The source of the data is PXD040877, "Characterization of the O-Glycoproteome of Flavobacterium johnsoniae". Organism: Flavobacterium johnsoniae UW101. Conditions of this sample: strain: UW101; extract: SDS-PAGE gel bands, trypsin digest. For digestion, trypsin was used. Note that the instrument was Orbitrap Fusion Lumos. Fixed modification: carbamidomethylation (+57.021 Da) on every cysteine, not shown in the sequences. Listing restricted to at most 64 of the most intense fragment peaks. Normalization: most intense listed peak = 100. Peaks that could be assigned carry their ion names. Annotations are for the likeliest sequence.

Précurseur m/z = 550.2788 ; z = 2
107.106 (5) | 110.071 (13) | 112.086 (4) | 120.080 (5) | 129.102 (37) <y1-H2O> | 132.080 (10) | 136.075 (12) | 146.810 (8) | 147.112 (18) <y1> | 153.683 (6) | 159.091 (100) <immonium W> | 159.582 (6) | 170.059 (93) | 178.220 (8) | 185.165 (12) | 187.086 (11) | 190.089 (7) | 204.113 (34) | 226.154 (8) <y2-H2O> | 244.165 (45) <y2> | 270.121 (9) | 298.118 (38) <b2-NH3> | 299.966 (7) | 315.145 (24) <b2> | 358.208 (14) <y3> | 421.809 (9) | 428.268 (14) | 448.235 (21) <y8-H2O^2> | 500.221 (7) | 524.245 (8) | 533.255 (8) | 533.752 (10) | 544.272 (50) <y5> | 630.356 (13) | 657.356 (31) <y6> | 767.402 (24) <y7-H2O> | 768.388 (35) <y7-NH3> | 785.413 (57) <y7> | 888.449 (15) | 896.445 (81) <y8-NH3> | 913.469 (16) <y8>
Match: WQQLGENPK
Chance of being right: 99%
PTMs: none | Mass error: -2.5 ppm | Matched intensity: 64% | Bonds covered: 7 of 8 | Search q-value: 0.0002 | Protein: Dihydrofolate synthase/folylpolyglutamate synthase (Fjoh_0461, A5FMS8) | Organism: Flavobacterium johnsoniae | Precursor neutral mass: 1098.543 Da | Order not shown by the fragments: G5-E6